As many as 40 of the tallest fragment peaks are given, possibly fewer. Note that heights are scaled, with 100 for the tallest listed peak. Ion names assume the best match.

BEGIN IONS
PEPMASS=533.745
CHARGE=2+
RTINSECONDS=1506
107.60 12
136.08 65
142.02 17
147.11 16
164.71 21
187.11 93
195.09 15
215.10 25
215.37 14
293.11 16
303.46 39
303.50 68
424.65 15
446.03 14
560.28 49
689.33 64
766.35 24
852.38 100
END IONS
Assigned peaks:
560.28	y4
689.33	y5
852.38	y6
215.10	b2
187.11	a2
293.11	internal YE
136.08	imm Y
Call: DVYEEQQR
Est. probability: 90%
Formula: C44H67N13O18; Explained intensity: 62%; Backbone bonds with an ion: 3 of 7; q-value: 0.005; From protein: RE02581p (Nrd1, Q5U158); Location: 465-472; Protein's organism: Drosophila melanogaster; Measured neutral mass: 1065.475 Da; Order not shown by the fragments: D1-V2, E5-R8

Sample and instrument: organism=Drosophila melanogaster. The sample: material: cultured cells; medium: Schneider's Drosophila medium; time: 48 h. Enzyme used for proteolysis: trypsin. Spectra were recorded on Q Exactive HF using HCD fragmentation.